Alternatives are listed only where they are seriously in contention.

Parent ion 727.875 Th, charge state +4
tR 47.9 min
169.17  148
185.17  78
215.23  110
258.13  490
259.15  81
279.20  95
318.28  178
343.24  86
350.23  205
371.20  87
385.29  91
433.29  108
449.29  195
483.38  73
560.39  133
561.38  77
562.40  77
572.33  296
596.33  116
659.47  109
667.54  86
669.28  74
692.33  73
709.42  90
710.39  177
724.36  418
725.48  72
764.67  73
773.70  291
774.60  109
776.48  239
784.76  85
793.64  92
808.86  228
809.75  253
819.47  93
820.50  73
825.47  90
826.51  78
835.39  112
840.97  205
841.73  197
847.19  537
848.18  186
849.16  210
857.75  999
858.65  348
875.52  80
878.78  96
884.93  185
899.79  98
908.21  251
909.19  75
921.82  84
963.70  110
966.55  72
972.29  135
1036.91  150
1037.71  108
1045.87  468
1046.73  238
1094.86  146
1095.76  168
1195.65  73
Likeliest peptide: not identified
Measured neutral mass: 2907.471 Da

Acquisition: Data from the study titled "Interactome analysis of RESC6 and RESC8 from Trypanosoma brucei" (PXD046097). The sample was prepared from Trypanosoma brucei. Conditions of this sample: strain: procyclic form 29-13; material: mitochondrial extract; extract: streptavidin pulldown of biotinylated proteins; genotype: RESC8-TurboID, RESC14 RNAi. Protein digestion was performed with trypsin. Spectra were recorded on Orbitrap Fusion Lumos using HCD fragmentation. Fragment m/z values are accurate only to about 0.5.